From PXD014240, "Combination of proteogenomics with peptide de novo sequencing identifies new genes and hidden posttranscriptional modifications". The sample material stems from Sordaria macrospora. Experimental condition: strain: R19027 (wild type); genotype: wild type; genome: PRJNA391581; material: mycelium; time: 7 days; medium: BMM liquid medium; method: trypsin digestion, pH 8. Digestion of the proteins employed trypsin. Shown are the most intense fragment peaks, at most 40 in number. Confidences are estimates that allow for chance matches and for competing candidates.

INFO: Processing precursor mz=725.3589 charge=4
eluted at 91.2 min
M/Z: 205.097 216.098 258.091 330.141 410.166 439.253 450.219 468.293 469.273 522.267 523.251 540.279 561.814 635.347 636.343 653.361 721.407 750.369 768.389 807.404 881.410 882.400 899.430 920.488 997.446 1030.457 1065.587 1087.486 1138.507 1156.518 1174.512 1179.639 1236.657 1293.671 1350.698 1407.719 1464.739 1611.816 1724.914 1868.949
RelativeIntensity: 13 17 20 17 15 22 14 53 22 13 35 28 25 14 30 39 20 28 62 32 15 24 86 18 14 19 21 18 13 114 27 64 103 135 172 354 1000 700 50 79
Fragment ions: int FG at 205.097; b2 at 216.098; b3 at 330.141; b4-NH3 at 410.166; int PLLD at 439.253; y4 at 468.293; y10++ at 469.273; b5-H2O at 522.267; b5-NH3 at 523.251; b5 at 540.279; y13++ at 561.814; b6-H2O at 635.347; b6-NH3 at 636.343; b6 at 653.361; y7-NH3 at 721.407; b7-H2O at 750.369; b7 at 768.389; b8-H2O at 881.410; b8-NH3 at 882.400; b8 at 899.430; b9 at 1030.457; y12 at 1065.587; b10 at 1087.486; b11-H2O at 1156.518; b11 at 1174.512; y14 at 1179.639; y15 at 1236.657; y16 at 1293.671; y17 at 1350.698; y18 at 1407.719; y19 at 1464.739; y20 at 1611.816; y21 at 1724.914; y23 at 1868.949
Assignment: QSNPLLDMMGSLFGGGGGGGGAGAAGGRPPVR
Match probability: 99%
Alternatives: none
Mods: none
Precursor error: +1.4 ppm
Matched intensity: 97%
Species: Sordaria macrospora